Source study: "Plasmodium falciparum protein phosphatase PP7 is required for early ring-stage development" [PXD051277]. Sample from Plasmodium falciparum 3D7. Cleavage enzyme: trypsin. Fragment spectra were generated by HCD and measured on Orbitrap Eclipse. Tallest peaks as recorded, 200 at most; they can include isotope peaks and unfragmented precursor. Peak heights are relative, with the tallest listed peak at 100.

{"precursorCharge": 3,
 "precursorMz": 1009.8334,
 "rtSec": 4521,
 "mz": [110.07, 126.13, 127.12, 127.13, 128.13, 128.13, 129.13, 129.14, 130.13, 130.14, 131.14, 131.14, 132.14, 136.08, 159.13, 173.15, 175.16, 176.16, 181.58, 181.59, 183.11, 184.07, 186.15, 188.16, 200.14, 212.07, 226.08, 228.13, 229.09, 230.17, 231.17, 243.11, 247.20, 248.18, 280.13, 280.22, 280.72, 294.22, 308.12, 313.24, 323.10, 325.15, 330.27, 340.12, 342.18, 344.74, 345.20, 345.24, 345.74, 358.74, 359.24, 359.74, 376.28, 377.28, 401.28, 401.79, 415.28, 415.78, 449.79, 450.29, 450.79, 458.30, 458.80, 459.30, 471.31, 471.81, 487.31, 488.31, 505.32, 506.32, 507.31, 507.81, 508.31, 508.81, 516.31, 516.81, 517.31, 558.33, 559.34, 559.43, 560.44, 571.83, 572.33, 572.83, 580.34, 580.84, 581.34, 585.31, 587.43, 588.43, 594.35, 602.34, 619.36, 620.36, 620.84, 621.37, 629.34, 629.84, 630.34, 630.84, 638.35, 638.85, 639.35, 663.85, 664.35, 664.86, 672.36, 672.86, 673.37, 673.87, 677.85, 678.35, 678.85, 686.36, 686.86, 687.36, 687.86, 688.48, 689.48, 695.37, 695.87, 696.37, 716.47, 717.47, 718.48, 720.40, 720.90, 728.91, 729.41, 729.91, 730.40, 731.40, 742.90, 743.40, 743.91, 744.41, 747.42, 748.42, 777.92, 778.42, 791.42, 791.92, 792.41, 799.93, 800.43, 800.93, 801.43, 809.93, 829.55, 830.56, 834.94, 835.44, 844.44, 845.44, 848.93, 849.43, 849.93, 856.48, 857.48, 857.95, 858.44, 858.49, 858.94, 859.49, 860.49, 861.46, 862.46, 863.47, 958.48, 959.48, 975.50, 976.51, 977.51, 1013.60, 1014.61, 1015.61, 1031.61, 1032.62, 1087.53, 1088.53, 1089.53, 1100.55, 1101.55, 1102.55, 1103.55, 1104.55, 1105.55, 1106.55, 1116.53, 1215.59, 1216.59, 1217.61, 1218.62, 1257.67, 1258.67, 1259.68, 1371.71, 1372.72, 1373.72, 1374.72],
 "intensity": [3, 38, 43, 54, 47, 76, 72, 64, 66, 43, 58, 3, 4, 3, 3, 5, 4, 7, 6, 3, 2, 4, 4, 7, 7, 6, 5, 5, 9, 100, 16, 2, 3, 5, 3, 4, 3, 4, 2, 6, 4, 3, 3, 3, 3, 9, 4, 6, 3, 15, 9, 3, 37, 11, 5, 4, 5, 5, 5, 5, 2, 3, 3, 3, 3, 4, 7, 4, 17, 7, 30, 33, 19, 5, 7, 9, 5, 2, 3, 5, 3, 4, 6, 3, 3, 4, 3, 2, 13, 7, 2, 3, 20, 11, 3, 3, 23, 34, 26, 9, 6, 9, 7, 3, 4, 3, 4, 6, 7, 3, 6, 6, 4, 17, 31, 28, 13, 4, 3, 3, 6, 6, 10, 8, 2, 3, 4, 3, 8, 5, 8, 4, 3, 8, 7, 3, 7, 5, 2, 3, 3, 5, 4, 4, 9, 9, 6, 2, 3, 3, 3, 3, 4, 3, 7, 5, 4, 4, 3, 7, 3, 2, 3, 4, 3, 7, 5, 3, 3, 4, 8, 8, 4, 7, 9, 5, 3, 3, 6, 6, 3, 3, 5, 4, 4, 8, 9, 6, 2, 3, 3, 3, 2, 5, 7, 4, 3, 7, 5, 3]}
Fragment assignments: y1 = 376.28, y2 = 505.32, y3 = 619.36, y4 = 747.42, y5 = 861.46, y6 = 975.50, y7 = 1104.55, b1 = 587.43, b1^2 = 294.22, b2 = 716.47, b2^2 = 358.74, b3 = 829.55, b3^2 = 415.28, y2-H2O = 487.31, y3-NH3 = 602.34, y4-H2O = 729.41, y4-NH3 = 730.40, y5-NH3 = 844.44, y6-NH3 = 958.48, y7-NH3 = 1087.53, b4-H3PO4^2 = 449.79, b5-H3PO4 = 1013.60, b5-H3PO4^2 = 507.31, b6-H3PO4^2 = 571.83, b7-H3PO4 = 1257.67, b7-H3PO4^2 = 629.34, b8-H3PO4 = 1371.71, b8-H3PO4^2 = 686.36, b9-H3PO4^2 = 742.90, b10-H3PO4^2 = 799.93, a1 = 559.43, a2 = 688.48, internal NLN = 342.18, whole tag = 230.17, tag reporter = 126.13, tag reporter = 127.12, tag reporter = 127.13, tag reporter = 128.13, tag reporter = 128.13, tag reporter = 129.13, tag reporter = 129.14, tag reporter = 130.13, tag reporter = 130.14, tag reporter = 131.14, tag reporter = 131.14, tag reporter iso1 = 132.14, whole tag iso1 = 231.17, b2^2 iso1 = 359.24, b2^2 iso2 = 359.74, y1 iso1 = 377.28, b3^2 iso1 = 415.78, b4-H3PO4^2 iso1 = 450.29, b4-H3PO4^2 iso2 = 450.79, y2-H2O iso1 = 488.31, y2 iso1 = 506.32, b5-H3PO4^2 iso1 = 507.81, b5-H3PO4^2 iso2 = 508.31, b5-H3PO4^2 iso3 = 508.81, a1 iso1 = 560.44, b1 iso1 = 588.43, y3 iso1 = 620.36, y3 iso2 = 621.37, b7-H3PO4^2 iso1 = 629.84, b7-H3PO4^2 iso2 = 630.34, b7-H3PO4^2 iso3 = 630.84, a2 iso1 = 689.48, b2 iso1 = 717.47, b2 iso2 = 718.48, y4-NH3 iso1 = 731.40, y4 iso1 = 748.42, b3 iso1 = 830.56, y5-NH3 iso1 = 845.44, y5 iso1 = 862.46, y5 iso2 = 863.47, y6-NH3 iso1 = 959.48, y6 iso1 = 976.51, y6 iso2 = 977.51, y7-NH3 iso1 = 1088.53, y7-NH3 iso2 = 1089.53, y7 iso1 = 1105.55, y7 iso2 = 1106.55, b7-H3PO4 iso1 = 1258.67, b7-H3PO4 iso2 = 1259.68
Peptide matches:
  (+229.16)-K(+229.16)ELS(+79.97)DEDNLNNIENNQNEK(+229.16) - secure
Modified residues: a TMT 6/10/11-plex tag on the N-terminus, a TMT 6/10/11-plex tag on K1, phosphorylation on S4 and a TMT 6/10/11-plex tag on K19
Elemental formula: C114[13C]12H207N31[15N]3O49P
Intensity explained: 69%
Source protein: SRAP domain-containing protein, putative (PF3D7_1202100.2, A0A144A1V5)
Observed mass: 3026.478 Da